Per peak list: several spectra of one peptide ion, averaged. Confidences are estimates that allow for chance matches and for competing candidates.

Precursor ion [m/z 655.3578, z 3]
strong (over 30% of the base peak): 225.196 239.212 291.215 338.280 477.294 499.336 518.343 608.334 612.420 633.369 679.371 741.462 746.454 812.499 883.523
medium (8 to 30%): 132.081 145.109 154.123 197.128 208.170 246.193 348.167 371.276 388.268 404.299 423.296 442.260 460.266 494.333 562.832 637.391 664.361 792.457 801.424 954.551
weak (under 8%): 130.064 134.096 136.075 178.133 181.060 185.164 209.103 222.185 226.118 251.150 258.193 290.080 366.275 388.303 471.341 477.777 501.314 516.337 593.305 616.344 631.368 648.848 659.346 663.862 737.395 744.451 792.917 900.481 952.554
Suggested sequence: [iTRAQ4plex]-IIQLEAAC[Carbamidomethyl]ELAMWK[iTRAQ4plex]
Estimated probability: 0.99
Formula: C83[13C]6H146N20[15N]2O23S2; Residues the ladder does not order: A7-E9
Marked peaks: 145.109 -> cleaved tag | 258.193 -> b1 | 290.080 -> internal C[Carbamidomethyl]E | 291.215 -> y1 | 371.276 -> b2 | 460.266 -> y2-NH3 | 471.341 -> a3 | 477.294 -> y2 | 499.336 -> b3 | 608.334 -> y3 | 612.420 -> b4 | 679.371 -> y4 | 741.462 -> b5 | 792.457 -> y5 | 812.499 -> b6

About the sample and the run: In terms of species, the sample is from Plasmodium falciparum. Precursor fragmentation: HCD.